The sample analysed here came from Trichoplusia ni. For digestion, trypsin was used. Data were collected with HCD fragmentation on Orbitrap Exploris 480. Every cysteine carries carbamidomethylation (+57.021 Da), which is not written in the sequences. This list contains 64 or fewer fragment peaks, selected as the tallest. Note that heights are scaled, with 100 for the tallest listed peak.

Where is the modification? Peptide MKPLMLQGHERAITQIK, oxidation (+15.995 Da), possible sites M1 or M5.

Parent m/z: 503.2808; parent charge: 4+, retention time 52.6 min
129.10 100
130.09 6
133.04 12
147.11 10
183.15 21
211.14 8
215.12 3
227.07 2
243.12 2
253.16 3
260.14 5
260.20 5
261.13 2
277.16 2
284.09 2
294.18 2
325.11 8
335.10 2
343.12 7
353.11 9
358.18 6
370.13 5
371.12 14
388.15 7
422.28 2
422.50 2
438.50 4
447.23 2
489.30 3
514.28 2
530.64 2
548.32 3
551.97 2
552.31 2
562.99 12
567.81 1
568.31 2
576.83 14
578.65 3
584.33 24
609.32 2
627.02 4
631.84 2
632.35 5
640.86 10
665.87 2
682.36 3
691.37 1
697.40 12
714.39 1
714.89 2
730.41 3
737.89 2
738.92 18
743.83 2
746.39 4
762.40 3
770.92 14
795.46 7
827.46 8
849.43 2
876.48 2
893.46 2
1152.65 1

site: M5 | peptide: MKPLM[Oxidation]LQGHERAITQIK. Take y15³⁺ at 584.33, y13²⁺ at 770.92 and y14²⁺ at 827.46: this evidence fits M5 and not M1.

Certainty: confident, 99%
Fragment ions:
129.10  y1-H2O
584.33  y15³⁺
738.92  y13-CH4SO²⁺
576.83  y10²⁺
770.92  y13²⁺
697.40  y12²⁺
147.11  y1
640.86  y11²⁺
827.46  y14²⁺
795.46  y14-CH4SO²⁺
358.18  int PLM[Oxidation]
130.09  y1-NH3
260.14  b2
632.35  y11-NH3²⁺
260.20  y2
627.02  y16³⁺
438.50  y15⁴⁺
762.40  y13-NH3²⁺
489.30  y4
548.32  y9²⁺
730.41  b6
552.31  y14³⁺+i
568.31  y10-NH3²⁺
551.97  y14³⁺
243.12  b2-NH3
514.28  y13³⁺
1152.65  y10